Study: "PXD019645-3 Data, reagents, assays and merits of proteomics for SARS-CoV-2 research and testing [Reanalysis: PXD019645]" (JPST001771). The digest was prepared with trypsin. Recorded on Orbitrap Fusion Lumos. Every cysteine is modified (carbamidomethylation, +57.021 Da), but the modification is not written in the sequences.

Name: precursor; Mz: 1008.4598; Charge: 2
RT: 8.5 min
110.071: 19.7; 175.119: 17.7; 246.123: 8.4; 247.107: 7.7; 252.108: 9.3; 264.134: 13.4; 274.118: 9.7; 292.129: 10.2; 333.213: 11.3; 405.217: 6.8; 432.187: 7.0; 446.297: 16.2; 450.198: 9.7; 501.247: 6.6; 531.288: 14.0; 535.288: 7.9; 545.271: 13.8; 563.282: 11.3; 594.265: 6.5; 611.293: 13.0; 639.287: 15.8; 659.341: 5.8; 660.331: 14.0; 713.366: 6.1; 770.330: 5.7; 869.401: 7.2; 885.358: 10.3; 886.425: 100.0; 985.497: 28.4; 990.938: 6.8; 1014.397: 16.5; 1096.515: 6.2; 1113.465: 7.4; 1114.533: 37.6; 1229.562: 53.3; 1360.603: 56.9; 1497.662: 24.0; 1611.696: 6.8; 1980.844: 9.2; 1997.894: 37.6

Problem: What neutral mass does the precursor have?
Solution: Mass (neutral) 2014.905 Da, computed as (m/z − 1.00728) × 2.

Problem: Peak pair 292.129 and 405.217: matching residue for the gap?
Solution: For a gap of 113.088, the match is leucine or isoleucine (L/I), with residue mass 113.084.

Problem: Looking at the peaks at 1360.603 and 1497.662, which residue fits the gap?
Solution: For a gap of 137.059, the match is histidine (H), with residue mass 137.059.

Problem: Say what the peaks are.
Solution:
110.071	Imm-H
175.119	y1
252.108	int. NH
264.134	a2
274.118	b2-H2O
292.129	b2
405.217	b3
501.247	b4-H2O
531.288	y4
639.287	b5-NH3
660.331	y5
770.330	b6-NH3
869.401	y7-NH3
885.358	b7-NH3
886.425	y7
985.497	y8
1014.397	b8-NH3
1096.515	y9-H2O
1113.465	b9-NH3
1114.533	y9
1229.562	y10
1360.603	y11
1497.662	y12
1611.696	y13

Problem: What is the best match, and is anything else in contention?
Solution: {"QYLNHMDEVPEENLER": "99%"}

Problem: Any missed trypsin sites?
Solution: Zero.

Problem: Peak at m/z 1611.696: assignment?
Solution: It is y13 at m/z 1611.696: the last 13 residues (NHMDEVPEENLER), charge 1+.

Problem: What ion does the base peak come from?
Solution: For m/z 886.425, the assignment is y7: the last 7 residues (PEENLER), charge 1+.